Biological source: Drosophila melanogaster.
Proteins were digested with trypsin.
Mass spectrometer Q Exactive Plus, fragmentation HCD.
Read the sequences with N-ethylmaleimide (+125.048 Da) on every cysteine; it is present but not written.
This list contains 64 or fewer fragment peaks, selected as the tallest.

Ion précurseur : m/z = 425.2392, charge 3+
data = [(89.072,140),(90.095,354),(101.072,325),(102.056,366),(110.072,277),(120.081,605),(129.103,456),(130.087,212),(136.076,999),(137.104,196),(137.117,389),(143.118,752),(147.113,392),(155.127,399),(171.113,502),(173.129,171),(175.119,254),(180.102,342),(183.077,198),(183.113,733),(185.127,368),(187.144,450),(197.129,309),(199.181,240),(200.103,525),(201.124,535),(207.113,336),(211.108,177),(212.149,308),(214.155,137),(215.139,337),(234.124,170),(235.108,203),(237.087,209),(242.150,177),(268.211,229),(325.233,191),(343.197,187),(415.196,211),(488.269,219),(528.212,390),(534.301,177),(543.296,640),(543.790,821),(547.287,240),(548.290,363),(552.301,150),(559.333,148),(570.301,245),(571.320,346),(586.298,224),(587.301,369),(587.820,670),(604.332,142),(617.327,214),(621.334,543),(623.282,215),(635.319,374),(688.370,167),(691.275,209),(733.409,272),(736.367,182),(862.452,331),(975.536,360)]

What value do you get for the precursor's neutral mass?
That works out to 1272.696 Da: (m/z − 1.00728) × 3.

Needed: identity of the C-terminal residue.
K, that is, lysine.

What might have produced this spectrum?
VAQLESEKLEK - 0.99

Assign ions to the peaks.
543.790 = y9-NH3++, 143.118 = a2, 587.820 = y10++, 543.296 = y9-H2O++, 171.113 = b2, 129.103 = y1-H2O, 147.113 = y1, 102.056 = imm E, 975.536 = y8, 862.452 = y7, 101.072 = imm Q, 733.409 = y6, 488.269 = y8++, 130.087 = y1-NH3, 552.301 = y9++

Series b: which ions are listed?
b2.

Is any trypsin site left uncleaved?
Uncut after K8; total 1.